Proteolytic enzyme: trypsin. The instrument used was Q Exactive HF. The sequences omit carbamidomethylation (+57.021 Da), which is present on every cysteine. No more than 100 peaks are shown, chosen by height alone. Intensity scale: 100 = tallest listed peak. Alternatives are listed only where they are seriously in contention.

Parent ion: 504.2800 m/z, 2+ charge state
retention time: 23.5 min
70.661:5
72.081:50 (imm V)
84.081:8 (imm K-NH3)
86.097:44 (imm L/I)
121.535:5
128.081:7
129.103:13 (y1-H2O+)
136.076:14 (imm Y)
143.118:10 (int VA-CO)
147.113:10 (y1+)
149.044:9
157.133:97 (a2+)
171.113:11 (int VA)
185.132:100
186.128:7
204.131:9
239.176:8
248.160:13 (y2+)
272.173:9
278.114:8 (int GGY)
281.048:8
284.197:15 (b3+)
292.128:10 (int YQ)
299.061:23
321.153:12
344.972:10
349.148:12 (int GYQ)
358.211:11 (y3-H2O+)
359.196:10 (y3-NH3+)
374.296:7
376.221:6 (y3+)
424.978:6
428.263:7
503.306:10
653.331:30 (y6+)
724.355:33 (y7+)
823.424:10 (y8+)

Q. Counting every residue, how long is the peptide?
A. Its length is 10 residues.

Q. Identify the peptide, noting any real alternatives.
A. {"ALVAGGYQTK": "almost certain, 99%"}